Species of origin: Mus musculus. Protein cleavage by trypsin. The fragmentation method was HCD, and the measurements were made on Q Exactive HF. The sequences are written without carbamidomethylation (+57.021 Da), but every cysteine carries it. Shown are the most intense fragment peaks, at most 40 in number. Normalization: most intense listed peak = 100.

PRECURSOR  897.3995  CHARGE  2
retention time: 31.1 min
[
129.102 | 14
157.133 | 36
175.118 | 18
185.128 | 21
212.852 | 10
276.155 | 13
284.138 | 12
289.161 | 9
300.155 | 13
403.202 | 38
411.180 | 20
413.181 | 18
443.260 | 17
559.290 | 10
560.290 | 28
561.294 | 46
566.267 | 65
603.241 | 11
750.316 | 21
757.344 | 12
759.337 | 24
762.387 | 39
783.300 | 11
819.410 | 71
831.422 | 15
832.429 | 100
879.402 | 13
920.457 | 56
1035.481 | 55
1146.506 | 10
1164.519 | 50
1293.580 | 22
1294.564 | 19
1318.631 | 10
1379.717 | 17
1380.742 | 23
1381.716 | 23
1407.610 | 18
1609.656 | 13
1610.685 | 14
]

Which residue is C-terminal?
R, arginine.

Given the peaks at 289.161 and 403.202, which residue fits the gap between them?
Observed 114.041, residue mass 114.043, matched to asparagine (N).

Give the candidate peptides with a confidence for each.
- AIDSNEEDTGPVYNNR [near certain, 99%]

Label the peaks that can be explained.
a2 = 157.133, y1 = 175.118, b2 = 185.128, y2 = 289.161, b3 = 300.155, y3 = 403.202, y4 = 566.267, y6 = 762.387, y7 = 819.410, y8 = 920.457, y9 = 1035.481, y10-H2O = 1146.506, y10 = 1164.519, y11 = 1293.580, y12 = 1407.610, y14 = 1609.656